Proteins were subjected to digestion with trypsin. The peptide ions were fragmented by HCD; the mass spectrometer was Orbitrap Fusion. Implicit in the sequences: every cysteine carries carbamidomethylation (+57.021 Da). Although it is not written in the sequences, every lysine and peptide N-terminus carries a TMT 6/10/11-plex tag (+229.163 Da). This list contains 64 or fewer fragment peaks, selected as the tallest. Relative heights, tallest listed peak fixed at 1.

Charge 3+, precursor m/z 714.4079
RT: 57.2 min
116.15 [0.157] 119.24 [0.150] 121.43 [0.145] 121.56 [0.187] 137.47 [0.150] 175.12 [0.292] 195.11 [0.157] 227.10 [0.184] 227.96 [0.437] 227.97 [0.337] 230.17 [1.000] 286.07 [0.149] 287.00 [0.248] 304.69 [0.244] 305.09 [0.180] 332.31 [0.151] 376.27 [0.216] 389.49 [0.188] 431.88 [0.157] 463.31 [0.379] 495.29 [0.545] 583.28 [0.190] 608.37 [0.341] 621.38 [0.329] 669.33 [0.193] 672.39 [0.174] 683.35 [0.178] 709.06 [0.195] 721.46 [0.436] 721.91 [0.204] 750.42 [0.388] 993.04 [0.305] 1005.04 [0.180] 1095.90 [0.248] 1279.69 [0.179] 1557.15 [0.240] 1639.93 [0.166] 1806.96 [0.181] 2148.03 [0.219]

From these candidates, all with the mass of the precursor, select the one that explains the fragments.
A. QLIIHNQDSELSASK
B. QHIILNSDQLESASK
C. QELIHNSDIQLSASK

B
Per candidate, the matched b and y ions number 3 for A, 8 for B and 4 for C.

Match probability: 0.90
Assignments: 230.17 tag ion, 304.69 b3²⁺, 376.27 y1, 463.31 y2, 495.29 b2, 608.37 b3, 621.38 y4, 721.46 b4, 750.42 y5